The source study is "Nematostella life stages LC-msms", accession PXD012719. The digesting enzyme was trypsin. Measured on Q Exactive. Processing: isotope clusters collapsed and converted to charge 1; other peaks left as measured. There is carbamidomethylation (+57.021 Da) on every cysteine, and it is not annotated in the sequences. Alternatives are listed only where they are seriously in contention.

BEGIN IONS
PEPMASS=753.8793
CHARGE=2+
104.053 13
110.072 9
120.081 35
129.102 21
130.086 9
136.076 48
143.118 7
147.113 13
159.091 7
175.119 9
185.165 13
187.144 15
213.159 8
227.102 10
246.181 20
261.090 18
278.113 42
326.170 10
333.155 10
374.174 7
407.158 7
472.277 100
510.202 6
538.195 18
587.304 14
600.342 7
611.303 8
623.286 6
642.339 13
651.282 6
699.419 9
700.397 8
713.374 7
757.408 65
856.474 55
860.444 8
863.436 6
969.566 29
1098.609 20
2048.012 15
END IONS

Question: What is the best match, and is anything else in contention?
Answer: GGYMEIVGLDPEVK - confident, 99%

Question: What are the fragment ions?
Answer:
| m/z | ion |
|---|---|
| 472.28 | y4 |
| 757.41 | y7 |
| 856.47 | y8 |
| 136.08 | Imm-Y |
| 278.11 | b3 |
| 969.57 | y9 |
| 129.10 | y1-H2O |
| 1098.61 | y10 |
| 246.18 | y2 |
| 538.20 | b5 |
| 261.09 | int(ME) |
| 587.30 | y5 |
| 147.11 | y1 |
| 104.05 | Imm-M |
| 185.17 | int(IV-CO) |
| 227.10 | int(PE) |
| 326.17 | int(LDP) |
| 130.09 | y1-NH3 |
| 213.16 | int(IV) |
| 700.40 | y6 |
| 374.17 | int(MEI) |
| 651.28 | b6 |
| 510.20 | a5 |
| 623.29 | a6 |

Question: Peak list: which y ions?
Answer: y1, y2, y4, y5, y6, y7, y8, y9 and y10.

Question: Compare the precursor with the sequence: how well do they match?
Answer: The calculated value is m/z 753.8791, and the resulting error is +0.3 ppm.